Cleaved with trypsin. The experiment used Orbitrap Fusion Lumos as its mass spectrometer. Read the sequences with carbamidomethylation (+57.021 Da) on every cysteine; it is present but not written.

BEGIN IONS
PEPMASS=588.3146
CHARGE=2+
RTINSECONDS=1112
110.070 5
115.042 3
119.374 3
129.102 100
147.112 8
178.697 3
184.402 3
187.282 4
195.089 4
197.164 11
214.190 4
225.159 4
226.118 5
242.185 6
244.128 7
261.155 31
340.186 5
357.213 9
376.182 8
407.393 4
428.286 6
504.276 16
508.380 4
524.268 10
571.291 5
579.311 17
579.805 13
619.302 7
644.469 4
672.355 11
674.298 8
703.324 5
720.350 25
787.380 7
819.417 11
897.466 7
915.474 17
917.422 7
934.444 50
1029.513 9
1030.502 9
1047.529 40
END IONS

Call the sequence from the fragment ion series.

The neutral mass of the precursor (m/z 588.3146, 2+) is 1174.615 Da.

For the y series, read from the C-terminus and start from water plus a proton (19.018):
y1 147.112: +128.094 = K
y2 261.155: +114.043 = N
y3 376.182: +115.027 = D
y4 504.276: +128.094 = K
y5 619.302: +115.026 = D
y6 720.350: +101.048 = T
y7 819.417: +99.067 = V
y8 934.444: +115.027 = D
y9 1047.529: +113.085 = L/I
Delta mass, final y ion to intact peptide (MH+): 128.09 = K

Start at 1.007 (a proton) and follow the b series from the N-terminus:
b2 242.185: +241.178 = a gap that may be K + L/I (this step gives no order)
b3 357.213: +115.028 = D
b(n) 672.355: +315.142 = residues left unassigned
b(n) 915.474: +243.119 = a gap that may be D + K, or G + W, or R + S (this step gives no order)
b(n) 1029.513: +114.039 = N
Step from the last b ion to MH+ less water: 128.10 = K

Match: KLDVTDKDNK, calculated mass 1174.619 Da. The mass differences alone cannot distinguish L from I.

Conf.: 0.99
Interpreted peaks:
mz,ion
147.112,y1
261.155,y2
376.182,y3
504.276,y4
619.302,y5
720.350,y6
819.417,y7
934.444,y8
1047.529,y9
524.268,y9^2+
242.185,b2
357.213,b3
672.355,b6
915.474,b8
1029.513,b9
129.102,y1-H2O
244.128,y2-NH3
703.324,y6-NH3
917.422,y8-NH3
1030.502,y9-NH3
225.159,b2-NH3
340.186,b3-NH3
897.466,b8-H2O
214.190,a2
579.311,prec-H2O^2+
579.805,prec-NH3^2+